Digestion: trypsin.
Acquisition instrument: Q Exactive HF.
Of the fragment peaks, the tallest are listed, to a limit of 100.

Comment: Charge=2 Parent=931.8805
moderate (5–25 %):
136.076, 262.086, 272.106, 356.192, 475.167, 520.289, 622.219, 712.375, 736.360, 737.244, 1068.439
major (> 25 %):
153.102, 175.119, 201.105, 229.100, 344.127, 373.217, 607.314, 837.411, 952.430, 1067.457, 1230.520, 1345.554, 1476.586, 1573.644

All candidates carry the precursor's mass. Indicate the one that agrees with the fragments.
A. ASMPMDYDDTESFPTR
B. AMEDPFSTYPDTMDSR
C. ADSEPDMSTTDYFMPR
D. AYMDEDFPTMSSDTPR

Option A. Ion types: b and y; matched: 12 for A, 1 for B, 1 for C and 2 for D.

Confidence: very strong
Fragment matches:
mz,ion
1345.554,y11
1573.644,y13
201.105,MP-CO internal
344.127,PMD internal
1230.520,y10
1067.457,y9
373.217,y3
1476.586,y12
952.430,y8
837.411,y7
229.100,MP internal
175.119,y1
607.314,y5
272.106,b3-H2O
622.219,PMDYD internal
520.289,y4
736.360,y6
475.167,MPMD internal
737.244,PMDYDD internal
356.192,y3-NH3
136.076,imm. Y